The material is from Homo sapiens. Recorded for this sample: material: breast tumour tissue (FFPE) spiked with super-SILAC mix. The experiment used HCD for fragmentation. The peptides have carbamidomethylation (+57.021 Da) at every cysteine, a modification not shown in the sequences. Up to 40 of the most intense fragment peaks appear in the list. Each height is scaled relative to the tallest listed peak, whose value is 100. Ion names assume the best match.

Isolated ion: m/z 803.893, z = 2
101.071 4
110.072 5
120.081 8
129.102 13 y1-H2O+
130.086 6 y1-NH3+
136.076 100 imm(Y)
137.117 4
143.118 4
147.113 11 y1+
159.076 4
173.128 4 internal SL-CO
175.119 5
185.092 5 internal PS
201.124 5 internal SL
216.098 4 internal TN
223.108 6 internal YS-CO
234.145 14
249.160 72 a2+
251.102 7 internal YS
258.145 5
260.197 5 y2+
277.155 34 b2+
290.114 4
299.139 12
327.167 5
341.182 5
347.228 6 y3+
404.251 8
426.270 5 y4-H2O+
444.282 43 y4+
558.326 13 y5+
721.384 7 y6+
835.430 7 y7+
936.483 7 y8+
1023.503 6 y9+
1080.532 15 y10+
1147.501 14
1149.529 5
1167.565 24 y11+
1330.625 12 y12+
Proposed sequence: IYYSGSTNYNPSLK - 99%
Mods: none
Formula: C73H107N17O24
Share of listed intensity explained: 80%
Cleavages seen: 12 of 13
Precursor neutral mass: 1605.771 Da